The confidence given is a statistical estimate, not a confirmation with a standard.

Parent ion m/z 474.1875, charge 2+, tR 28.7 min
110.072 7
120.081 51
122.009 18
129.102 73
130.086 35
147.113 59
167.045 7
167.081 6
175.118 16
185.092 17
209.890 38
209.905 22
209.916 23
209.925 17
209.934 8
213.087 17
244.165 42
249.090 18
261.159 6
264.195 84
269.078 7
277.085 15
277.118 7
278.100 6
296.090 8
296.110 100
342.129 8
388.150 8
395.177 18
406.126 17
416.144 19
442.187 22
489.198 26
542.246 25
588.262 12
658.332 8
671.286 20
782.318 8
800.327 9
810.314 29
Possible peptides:
* M(ox)EEFVC(mmts)K 0.99
Theoretical neutral mass: 946.3598 Da
Precursor mass error: +0.6 ppm
From protein: Adiponectin receptor protein 2 (ADIPOR2, Q86V24)
Residues: 91-97
Precursor neutral mass: 946.360 Da
Stretches of unproven order: none
Peak assignments: y1 = 147.113, y2 = 296.110, y3 = 395.177, y4 = 542.246, y5 = 671.286, y6 = 800.327, b2 = 277.085, b3 = 406.126, y1-H2O = 129.102, y1-NH3 = 130.086, y2-H2O = 278.100, y6-H2O = 782.318, b2-CH4SO = 213.087, b3-CH4SO = 342.129, b4-CH4SO = 489.198, b5-CH4SO = 588.262, a2 = 249.090, prec-CH4SO²⁺ = 442.187, imm F = 120.081

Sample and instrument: The study's record names Caenorhabditis elegans and Homo sapiens. Proteins were cut into peptides with trypsin. The data were collected using HCD fragmentation.